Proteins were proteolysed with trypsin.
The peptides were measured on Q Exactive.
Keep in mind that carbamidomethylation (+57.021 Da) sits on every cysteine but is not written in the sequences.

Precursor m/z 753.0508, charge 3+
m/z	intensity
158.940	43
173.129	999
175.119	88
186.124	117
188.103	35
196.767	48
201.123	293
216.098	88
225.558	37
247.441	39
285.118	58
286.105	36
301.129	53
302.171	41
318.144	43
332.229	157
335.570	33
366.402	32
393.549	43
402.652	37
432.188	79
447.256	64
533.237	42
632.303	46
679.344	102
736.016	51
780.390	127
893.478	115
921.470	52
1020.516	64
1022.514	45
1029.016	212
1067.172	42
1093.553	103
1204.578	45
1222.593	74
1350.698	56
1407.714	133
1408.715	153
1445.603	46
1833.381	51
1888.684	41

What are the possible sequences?
TVTNSFTVGKEAEITTMDGKK
Estimated probability: 99%

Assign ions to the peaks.
173.129 a2; 186.124 int(GK); 188.103 int(TN-CO); 201.123 b2; 216.098 int(TN); 302.171 b3; 332.229 y3; 432.188 int(MDGK); 447.256 y4; 632.303 b6-H2O; 679.344 y6; 780.390 y7; 893.478 y8; 921.470 y17++; 1022.514 y9; 1029.016 y19++; 1093.553 y10; 1204.578 y11-H2O; 1222.593 y11; 1350.698 y12; 1407.714 y13; 1408.715 y13 13C

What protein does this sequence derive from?
Cytosolic fatty-acid binding proteins domain-containing protein (A0A8C4E9B1), residues 92 to 112 (other genes whose proteins hold it: 1).

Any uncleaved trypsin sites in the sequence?
2 skipped, after K10 and K20.

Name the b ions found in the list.
b2 and b3.

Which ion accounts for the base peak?
For m/z 173.129, the assignment is a2: the first 2 residues (TV), charge 1+, minus CO.